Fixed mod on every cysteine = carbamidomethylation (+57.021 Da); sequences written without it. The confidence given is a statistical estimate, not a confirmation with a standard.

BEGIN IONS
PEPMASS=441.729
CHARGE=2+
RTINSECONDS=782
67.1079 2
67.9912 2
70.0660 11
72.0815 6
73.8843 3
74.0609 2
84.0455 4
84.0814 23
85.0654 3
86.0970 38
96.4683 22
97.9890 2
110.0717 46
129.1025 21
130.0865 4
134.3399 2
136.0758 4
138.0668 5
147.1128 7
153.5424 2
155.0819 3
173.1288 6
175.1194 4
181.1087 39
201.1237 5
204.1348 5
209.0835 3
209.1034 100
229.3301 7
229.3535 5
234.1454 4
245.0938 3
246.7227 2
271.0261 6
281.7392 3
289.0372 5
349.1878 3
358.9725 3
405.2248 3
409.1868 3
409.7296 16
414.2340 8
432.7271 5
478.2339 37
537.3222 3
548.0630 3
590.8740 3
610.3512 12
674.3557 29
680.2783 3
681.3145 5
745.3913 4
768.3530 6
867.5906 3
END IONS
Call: HAPVPM(+15.99)SK
Match confidence: near certain
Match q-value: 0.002
Protein match: Eukaryotic translation initiation factor 3 subunit B (WBGene00112199, A0A2A6B5R1)
Position in protein: 498-505
Neutral mass: 881.443 Da
Order not fixed by the main ion series: P3-V4, P5-M6
Assignments:
mz,ion
70.0660,immonium P
72.0815,immonium V
84.0814,immonium K-NH3
110.0717,immonium H
129.1025,y1-H2O
130.0865,y1-NH3
147.1128,y1
181.1087,a2
209.1034,b2
234.1454,y2
245.0938,internal-PM(+15.99)
405.2248,b4
409.7296,p-CH4SO(2+)
414.2340,y4-CH4SO
432.7271,p-H2O(2+)
478.2339,y4
674.3557,y6
745.3913,y7

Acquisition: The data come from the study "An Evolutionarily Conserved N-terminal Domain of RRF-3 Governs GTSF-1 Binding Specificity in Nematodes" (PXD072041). The study's record names Caenorhabditis briggsae and Pristionchus pacificus. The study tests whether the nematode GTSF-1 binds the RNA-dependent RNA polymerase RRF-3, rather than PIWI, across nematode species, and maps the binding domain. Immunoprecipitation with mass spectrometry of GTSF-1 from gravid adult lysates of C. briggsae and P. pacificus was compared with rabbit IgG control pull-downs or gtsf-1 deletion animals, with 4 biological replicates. The sample: material: whole animals (gravid adults); genotype: wild type; treatment: IgG control (rabbit IgG); time: adult; extract: immunoprecipitation. Proteins were subjected to digestion with trypsin. Fragmentation was carried out by HCD, with Q Exactive Plus as the instrument.